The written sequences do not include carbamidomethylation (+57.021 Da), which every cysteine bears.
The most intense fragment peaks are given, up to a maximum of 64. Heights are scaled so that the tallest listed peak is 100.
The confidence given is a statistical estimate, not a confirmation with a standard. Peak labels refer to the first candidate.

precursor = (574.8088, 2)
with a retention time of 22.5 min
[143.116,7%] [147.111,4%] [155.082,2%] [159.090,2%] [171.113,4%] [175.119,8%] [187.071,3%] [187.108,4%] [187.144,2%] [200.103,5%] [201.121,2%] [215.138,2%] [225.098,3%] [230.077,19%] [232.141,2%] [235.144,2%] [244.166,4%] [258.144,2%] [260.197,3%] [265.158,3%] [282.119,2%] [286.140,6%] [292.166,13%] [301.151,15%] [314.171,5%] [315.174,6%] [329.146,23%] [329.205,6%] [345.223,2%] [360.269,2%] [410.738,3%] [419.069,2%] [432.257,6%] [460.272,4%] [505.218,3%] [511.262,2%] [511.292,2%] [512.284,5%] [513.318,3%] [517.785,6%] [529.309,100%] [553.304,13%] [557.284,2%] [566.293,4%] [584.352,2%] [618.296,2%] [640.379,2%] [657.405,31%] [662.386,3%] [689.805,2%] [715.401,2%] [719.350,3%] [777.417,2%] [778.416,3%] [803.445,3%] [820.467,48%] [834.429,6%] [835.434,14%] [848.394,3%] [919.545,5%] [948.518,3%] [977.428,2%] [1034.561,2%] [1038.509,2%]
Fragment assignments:
- 171.11: internal-LG
- 175.12: y1
- 201.12: internal-SL
- 230.08: b2
- 232.14: y2
- 258.14: internal-SLG
- 265.16: y5^2
- 292.17: internal-YK
- 301.15: a3
- 329.15: b3
- 329.21: y6^2
- 345.22: y3
- 410.74: y7^2
- 432.26: y4
- 460.27: y8^2
- 512.28: y5-NH3
- 517.79: y9^2
- 529.31: y5
- 566.29: p-NH3^2
- 640.38: y6-NH3
- 657.41: y6
- 803.45: y7-NH3
- 820.47: y7
- 1034.56: y9
Peptide call: [+43.0058]-ADVYKPSLGR 0.90
Formula: C50H81N15O16
Share of listed intensity explained: 69%
Cleavages seen: 9 of 9
Observed mass: 1147.603 Da

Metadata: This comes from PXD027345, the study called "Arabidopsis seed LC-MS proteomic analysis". The specimen is from Arabidopsis thaliana. Proteins were digested with trypsin. Acquisition: HCD on Q Exactive HF.